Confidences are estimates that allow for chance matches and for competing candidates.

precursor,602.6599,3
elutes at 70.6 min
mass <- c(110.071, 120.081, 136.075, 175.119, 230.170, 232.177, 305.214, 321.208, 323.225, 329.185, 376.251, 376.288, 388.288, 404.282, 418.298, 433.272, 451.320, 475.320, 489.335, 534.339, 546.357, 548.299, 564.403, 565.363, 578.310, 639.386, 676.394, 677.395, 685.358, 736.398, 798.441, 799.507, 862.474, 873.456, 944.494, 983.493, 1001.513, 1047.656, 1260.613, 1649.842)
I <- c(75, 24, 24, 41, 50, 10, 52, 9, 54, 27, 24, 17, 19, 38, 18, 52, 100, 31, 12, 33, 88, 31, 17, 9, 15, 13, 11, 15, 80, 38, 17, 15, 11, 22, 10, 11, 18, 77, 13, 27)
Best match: [+304.2071]-QIMQGAHSDFIVR
Estimated confidence: 99%
Mods: a TMTpro tag on the N-terminus
Theoretical neutral mass: 1804.9579 Da
Precursor mass error: -0.0 ppm
Protein: cGMP-dependent protein kinase 1 (Prkg1, P0C605)
Protein positions: 411-423
Organism: Mus musculus
Annotated peaks: 110.071 H immonium; 120.081 F immonium; 175.119 y1; 305.214 intact tag; 433.272 b1; 534.339 y4; 546.357 b2; 677.395 b3; 736.398 y6; 862.474 b5; 873.456 y7; 944.494 y8; 1001.513 y9; 1260.613 y11

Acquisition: Organism(s): Mus musculus. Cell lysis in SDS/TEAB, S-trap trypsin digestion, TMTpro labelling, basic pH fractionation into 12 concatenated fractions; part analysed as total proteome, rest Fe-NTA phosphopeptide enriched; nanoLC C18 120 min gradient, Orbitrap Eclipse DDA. Sample details: material: chondrocytes; extract: total protein (unenriched); fraction: 05. Peptides were produced with trypsin as the protease.